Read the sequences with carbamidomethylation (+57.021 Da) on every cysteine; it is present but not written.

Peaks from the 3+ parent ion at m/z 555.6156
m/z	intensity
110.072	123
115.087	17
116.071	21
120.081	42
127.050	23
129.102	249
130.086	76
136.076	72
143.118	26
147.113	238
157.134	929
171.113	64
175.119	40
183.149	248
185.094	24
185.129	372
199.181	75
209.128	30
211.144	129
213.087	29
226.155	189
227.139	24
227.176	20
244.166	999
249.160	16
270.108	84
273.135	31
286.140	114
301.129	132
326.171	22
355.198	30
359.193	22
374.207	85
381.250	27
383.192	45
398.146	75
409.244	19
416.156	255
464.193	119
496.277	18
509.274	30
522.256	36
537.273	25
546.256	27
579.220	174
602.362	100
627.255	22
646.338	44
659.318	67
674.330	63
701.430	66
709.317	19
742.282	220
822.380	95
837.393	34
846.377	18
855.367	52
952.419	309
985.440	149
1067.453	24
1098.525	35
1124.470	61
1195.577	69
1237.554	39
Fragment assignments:
m/z 110.072: immonium H
m/z 129.102: y1-H2O
m/z 130.086: y1-NH3
m/z 136.076: immonium Y
m/z 143.118: int(LG-CO)
m/z 147.113: y1
m/z 157.134: a2
m/z 171.113: int(LG)
m/z 183.149: int(PI-CO)
m/z 185.094: int(DP-CO)
m/z 185.129: b2
m/z 199.181: int(LL-CO)
m/z 211.144: int(PI)
m/z 213.087: int(DP)
m/z 226.155: y2-H2O
m/z 227.139: y2-NH3
m/z 227.176: int(LL)
m/z 244.166: y2
m/z 270.108: int(GDP)
m/z 273.135: int(YH-CO)
m/z 286.140: int(LGD)
m/z 301.129: int(YH)
m/z 326.171: int(DPI)
m/z 359.193: y3
m/z 374.207: int(PIY)
m/z 383.192: int(LGDP)
m/z 416.156: int(HYD)
m/z 464.193: int(YYH)
m/z 522.256: y4
m/z 537.273: int(PIYY)
m/z 579.220: int(YHYD)
m/z 627.255: int(YYHY)
m/z 659.318: y5
m/z 674.330: int(PIYYH)
m/z 822.380: y6
m/z 837.393: int(PIYYHY)
m/z 985.440: y7
m/z 1098.525: y8
m/z 1195.577: y9
Best match: ALLGDPIYYHYDPK (prob. 99%)
Mods: none
Precursor mass error: +0.2 ppm
Explained intensity: 80%
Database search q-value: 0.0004
Residues whose order the peaks leave open: A1-L2, L3-D5

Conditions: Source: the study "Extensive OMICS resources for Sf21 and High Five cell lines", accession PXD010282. Species listed for the study: Spodoptera frugiperda and Trichoplusia ni. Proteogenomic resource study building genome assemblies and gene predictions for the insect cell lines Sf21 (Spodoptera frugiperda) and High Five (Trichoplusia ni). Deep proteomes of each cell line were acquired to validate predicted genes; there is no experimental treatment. Recorded for this sample: strain: Sf21; material: cells; extract: tryptic peptides, high pH reversed-phase prefractionated; method: MaxQuant Andromeda peak list, HCD FTMS. The peptides result from digestion with trypsin. The peak lists were processed by MaxQuant, which moves fragments of known charge to their 1+ m/z.